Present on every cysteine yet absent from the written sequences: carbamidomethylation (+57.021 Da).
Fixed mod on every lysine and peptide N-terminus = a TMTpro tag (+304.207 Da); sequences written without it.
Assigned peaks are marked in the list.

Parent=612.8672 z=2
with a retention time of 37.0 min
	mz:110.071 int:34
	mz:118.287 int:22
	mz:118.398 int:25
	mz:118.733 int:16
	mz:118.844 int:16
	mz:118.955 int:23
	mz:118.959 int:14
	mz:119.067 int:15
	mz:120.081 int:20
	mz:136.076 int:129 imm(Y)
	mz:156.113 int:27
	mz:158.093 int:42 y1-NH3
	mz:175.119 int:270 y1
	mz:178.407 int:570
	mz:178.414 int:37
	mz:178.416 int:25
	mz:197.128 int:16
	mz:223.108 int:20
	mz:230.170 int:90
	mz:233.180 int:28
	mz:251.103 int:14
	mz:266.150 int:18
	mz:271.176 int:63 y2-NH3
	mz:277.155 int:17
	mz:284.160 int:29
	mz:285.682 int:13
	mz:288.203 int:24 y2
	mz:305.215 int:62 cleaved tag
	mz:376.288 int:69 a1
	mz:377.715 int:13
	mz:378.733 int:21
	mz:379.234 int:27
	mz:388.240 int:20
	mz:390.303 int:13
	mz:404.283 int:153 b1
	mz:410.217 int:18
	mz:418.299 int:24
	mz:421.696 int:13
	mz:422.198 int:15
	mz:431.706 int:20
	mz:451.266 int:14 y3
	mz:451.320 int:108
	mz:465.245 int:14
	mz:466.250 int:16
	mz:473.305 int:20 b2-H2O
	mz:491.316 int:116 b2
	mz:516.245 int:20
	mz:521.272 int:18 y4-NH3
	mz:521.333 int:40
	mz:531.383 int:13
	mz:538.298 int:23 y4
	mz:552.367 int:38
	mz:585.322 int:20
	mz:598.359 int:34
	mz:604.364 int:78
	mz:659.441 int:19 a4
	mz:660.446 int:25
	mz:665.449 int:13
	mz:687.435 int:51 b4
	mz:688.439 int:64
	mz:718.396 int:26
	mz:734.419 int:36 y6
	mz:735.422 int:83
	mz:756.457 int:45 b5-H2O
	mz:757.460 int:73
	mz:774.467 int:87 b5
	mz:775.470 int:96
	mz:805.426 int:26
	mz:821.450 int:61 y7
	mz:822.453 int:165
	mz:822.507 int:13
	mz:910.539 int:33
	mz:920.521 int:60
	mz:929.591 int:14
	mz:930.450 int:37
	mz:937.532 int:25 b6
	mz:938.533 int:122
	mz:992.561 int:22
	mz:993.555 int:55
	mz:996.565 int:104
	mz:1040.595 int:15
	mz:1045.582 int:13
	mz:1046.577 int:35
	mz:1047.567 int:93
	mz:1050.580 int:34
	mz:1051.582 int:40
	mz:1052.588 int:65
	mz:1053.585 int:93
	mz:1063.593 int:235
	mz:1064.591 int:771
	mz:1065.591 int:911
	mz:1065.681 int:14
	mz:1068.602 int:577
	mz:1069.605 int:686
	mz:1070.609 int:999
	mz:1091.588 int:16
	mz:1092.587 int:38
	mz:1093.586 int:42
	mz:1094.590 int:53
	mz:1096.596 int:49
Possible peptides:
1. VSPVSYLR (99%)
Modifications: only the fixed ones | Chemical formula: C50[13C]7H94N12[15N]2O15 | Backbone bonds with an ion: 6 of 7 | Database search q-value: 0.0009 | Protein's organism: Homo sapiens | Measured neutral mass: 1223.720 Da | Stretches of unproven order: P3-V4

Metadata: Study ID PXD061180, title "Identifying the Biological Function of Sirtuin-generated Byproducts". The sample material stems from Homo sapiens. Sample details: strain: HCT116; material: cell lysate; extract: soluble fraction after 48-58 °C heat gradient; multiplexed treatments: water control, O-acetyl-ADP-ribose, ADP-ribose, nicotinamide, NAD, AMP (1 mM each). The proteins underwent trypsin digestion. Peptides were fragmented with HCD and the spectra were recorded on Orbitrap Fusion Lumos.